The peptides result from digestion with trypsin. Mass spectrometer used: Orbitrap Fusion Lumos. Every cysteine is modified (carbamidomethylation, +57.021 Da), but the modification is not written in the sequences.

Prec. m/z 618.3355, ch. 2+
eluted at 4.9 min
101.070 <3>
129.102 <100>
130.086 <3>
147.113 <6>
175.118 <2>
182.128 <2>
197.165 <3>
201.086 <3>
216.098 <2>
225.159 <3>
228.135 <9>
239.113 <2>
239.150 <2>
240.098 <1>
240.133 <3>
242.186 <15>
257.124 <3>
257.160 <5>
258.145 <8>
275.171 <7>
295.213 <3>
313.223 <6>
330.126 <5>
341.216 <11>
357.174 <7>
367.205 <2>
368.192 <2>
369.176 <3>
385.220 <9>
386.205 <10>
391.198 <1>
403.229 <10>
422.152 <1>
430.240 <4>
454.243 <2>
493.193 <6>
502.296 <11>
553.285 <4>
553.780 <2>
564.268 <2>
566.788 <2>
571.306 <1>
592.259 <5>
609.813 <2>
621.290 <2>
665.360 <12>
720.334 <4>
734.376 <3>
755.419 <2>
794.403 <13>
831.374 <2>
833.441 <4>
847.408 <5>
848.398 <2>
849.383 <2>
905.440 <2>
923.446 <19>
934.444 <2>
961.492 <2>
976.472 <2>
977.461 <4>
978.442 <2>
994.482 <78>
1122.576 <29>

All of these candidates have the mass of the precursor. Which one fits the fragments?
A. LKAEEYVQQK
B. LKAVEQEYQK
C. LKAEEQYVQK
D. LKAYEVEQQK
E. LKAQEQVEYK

A.

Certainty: 99%
Explained peaks:
  101.070 imm Q
  129.102 y1-18
  130.086 y1-17
  147.113 y1
  201.086 internal AE
  225.159 b2-17
  228.135 internal VQ
  242.186 b2
  257.124 internal QQ
  257.160 y2-18
  258.145 y2-17
  275.171 y2
  295.213 b3-18
  313.223 b3
  330.126 internal AEE
  385.220 y3-18
  386.205 y3-17
  391.198 internal YVQ
  403.229 y3
  422.152 internal EEY
  493.193 internal AEEY
  502.296 y4
  571.306 b5
  665.360 y5
  734.376 b6
  794.403 y6
  833.441 b7
  905.440 y7-18
  923.446 y7
  961.492 b8
  976.472 y8-18
  977.461 y8-17
  994.482 y8
  1122.576 y9